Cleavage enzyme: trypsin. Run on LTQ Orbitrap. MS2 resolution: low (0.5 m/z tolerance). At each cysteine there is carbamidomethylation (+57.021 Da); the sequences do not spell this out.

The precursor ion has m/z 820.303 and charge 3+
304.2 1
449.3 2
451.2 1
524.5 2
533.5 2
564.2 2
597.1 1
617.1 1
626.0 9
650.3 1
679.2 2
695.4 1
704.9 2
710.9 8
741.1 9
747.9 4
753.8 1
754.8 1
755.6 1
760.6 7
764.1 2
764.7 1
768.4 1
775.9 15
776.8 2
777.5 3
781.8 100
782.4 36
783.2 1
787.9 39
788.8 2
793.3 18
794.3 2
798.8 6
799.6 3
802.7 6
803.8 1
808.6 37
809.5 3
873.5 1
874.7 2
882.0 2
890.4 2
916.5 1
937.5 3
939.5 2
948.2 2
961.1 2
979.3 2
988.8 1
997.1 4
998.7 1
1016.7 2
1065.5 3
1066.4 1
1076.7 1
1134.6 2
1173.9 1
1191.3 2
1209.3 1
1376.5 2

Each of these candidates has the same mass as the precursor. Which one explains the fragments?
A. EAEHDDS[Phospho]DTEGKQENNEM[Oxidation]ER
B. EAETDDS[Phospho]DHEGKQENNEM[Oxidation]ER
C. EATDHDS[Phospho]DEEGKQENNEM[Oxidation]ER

A, peptide EAEHDDS[Phospho]DTEGKQENNEM[Oxidation]ER. Number of matched b and y ions: 15 for A, 9 for B and 10 for C.

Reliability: 98%
Assignments: {"y6+": 808.6, "y7+": 937.5, "y10++": 626.0, "y12++": 741.1, "y13++": 798.8, "y15++": 939.5, "y16++": 997.1, "y17+++": 710.9, "y15-H3PO4++": 890.4, "b6-H2O+": 679.2, "precursor-H3PO4+++": 787.9, "y6+ iso1": 809.5}